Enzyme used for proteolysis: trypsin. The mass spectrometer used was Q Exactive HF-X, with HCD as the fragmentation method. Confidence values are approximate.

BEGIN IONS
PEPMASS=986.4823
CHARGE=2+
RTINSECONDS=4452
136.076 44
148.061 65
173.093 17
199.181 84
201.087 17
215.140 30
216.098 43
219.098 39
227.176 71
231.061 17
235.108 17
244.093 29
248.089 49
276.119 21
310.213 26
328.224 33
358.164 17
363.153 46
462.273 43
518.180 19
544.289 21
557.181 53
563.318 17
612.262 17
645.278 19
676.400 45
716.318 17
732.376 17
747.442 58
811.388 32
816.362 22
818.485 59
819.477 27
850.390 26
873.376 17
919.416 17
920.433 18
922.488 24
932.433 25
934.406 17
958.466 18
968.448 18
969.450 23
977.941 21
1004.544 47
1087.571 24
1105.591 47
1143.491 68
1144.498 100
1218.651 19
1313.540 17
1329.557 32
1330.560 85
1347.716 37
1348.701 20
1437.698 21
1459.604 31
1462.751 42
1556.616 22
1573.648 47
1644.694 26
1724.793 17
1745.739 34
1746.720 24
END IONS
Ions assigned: 148.06 y1 +E; 219.10 y2 +A; 276.12 y3 +G; 363.15 y4 +S; 462.27 b4; 563.32 b5 +T; 676.40 b6 +L; 747.44 b7 +A; 818.49 b8 +A; 1004.54 b10 +GE; 1105.59 b11 +T; 1347.72 b13 +LE; 1462.75 b14 +D; 201.09 y2-18; 1087.57 b11-18; 544.29 b11-18^2; 216.10 internal SGA; 358.16 internal LED; 136.08 immonium Y
Potential peptides:
1. KAYVTLAAGETLEDFSGAE - 99%
Theoretical neutral mass: 1970.9473 Da
Precursor error: +1.4 ppm
Cleavages seen: 13 of 18
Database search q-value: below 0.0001
Measured neutral mass: 1970.950 Da